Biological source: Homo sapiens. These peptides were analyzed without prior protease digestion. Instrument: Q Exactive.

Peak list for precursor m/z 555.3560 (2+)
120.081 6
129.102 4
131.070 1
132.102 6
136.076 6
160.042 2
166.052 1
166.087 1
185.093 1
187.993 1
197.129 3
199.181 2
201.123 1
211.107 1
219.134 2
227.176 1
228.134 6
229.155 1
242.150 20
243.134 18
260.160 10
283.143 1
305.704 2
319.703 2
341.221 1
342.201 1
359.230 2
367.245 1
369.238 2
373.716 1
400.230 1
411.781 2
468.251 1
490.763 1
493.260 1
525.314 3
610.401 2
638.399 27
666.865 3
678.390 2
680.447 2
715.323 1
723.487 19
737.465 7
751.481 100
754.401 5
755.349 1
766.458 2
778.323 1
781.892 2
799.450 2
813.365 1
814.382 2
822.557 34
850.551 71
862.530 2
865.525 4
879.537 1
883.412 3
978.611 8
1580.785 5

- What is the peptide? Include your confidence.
  LPRSALLVQL - almost certain, 99%

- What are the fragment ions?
  132.102 y1
199.181 internal LL-CO
227.176 internal LL
228.134 internal VQ
242.150 y2-H2O
243.134 y2-NH3
260.160 y2
319.703 b6++
341.221 y3-H2O
342.201 y3-NH3
359.230 y3
367.245 b3
525.314 b5
610.401 a6
638.399 b6
723.487 a7
751.481 b7
822.557 a8
850.551 b8
978.611 b9

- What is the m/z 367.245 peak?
  The peak at m/z 367.245 is b3: the first 3 residues (LPR), charge 1+.

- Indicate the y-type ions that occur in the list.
  y1, y2 and y3.